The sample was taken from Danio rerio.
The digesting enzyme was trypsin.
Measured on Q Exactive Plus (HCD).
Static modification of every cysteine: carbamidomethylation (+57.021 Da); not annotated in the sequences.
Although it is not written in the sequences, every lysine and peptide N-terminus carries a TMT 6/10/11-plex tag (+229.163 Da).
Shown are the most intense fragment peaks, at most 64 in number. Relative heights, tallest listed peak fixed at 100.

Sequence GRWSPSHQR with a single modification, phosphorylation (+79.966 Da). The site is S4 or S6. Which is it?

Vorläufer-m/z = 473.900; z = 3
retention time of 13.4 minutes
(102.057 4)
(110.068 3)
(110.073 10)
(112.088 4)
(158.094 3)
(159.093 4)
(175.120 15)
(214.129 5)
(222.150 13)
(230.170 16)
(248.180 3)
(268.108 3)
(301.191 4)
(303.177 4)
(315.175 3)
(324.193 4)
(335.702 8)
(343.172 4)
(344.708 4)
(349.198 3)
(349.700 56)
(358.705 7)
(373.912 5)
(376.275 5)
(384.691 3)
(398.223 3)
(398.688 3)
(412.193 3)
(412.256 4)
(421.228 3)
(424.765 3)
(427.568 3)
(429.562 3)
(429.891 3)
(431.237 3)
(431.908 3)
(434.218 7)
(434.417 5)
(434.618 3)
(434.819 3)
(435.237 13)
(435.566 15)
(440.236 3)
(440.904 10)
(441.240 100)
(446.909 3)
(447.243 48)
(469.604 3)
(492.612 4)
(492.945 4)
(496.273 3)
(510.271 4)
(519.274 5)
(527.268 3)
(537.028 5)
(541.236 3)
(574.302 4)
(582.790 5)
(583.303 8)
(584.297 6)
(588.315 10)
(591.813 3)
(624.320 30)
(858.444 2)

Supporting ion data: b4++ at 398.688, y4+ at 527.268 and y5+ at 624.320. Fit: S4, not S6. Modified at S4: GRWS[+79.9663]PSHQR.

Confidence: high, 99%
Ion assignments: 110.07 H immonium, 112.09 R-NH3 immonium, 158.09 y1-NH3+, 159.09 W immonium, 175.12 y1+, 222.15 b2++, 230.17 intact tag, 303.18 y2+, 349.70 b4-H3PO4++, 398.22 b5-H3PO4++, 398.69 b4++, 440.24 y3+, 441.24 precursor-H3PO4+++, 510.27 b7-H3PO4++, 527.27 y4+, 574.30 b8-H3PO4++, 624.32 y5+